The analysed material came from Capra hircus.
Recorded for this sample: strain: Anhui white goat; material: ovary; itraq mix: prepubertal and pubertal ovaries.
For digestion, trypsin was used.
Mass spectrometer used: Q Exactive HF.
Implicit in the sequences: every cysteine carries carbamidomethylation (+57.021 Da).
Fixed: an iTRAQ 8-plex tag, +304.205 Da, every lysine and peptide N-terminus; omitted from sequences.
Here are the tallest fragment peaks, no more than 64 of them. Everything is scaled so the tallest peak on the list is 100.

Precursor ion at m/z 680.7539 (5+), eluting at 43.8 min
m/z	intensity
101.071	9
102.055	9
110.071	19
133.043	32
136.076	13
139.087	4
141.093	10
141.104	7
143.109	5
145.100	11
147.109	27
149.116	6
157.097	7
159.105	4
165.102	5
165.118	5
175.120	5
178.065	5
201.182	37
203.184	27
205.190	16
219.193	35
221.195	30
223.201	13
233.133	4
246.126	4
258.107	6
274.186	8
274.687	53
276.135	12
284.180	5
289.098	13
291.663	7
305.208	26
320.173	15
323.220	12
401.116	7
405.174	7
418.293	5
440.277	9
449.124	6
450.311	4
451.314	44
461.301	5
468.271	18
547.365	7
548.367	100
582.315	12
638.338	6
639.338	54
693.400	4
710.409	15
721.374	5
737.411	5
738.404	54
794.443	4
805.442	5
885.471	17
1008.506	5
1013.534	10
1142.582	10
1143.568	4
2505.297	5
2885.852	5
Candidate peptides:
  YNGVFQECCQAEDKGACLLPK 90%
PTMs: only the fixed ones
Elemental formula: C126[13C]21H235N38[15N]3O44S3
Theoretical neutral mass: 3398.7189 Da
Error: +4.2 ppm
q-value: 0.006
Order taken from the database: C8-L19
Ion assignments:
101.071	9	immonium Q
102.055	9	immonium E
110.071	19	n/a
133.043	32	immonium C(cam)
136.076	13	immonium Y
139.087	4	n/a
141.093	10	n/a
141.104	7	n/a
143.109	5	n/a
145.100	11	n/a
147.109	27	n/a
149.116	6	n/a
157.097	7	int(GV)
159.105	4	n/a
165.102	5	n/a
165.118	5	n/a
175.120	5	n/a
178.065	5	n/a
201.182	37	n/a
203.184	27	n/a
205.190	16	n/a
219.193	35	n/a
221.195	30	n/a
223.201	13	n/a
233.133	4	n/a
246.126	4	n/a
258.107	6	int(QE)
274.186	8	n/a
274.687	53	y2(2+)
276.135	12	int(FQ)
284.180	5	n/a
289.098	13	n/a
291.663	7	n/a
305.208	26	tag ion
320.173	15	n/a
323.220	12	n/a
401.116	7	n/a
405.174	7	int(FQE)
418.293	5	n/a
440.277	9	a1
449.124	6	int(CCQ)
450.311	4	n/a
451.314	44	y1
461.301	5	n/a
468.271	18	b1
547.365	7	n/a
548.367	100	y2
582.315	12	b2
638.338	6	n/a
639.338	54	b3
693.400	4	n/a
710.409	15	a4
721.374	5	b4-NH3
737.411	5	n/a
738.404	54	b4
794.443	4	n/a
805.442	5	n/a
885.471	17	b5
1008.506	5	n/a
1013.534	10	b6
1142.582	10	b7
1143.568	4	n/a
2505.297	5	n/a
2885.852	5	n/a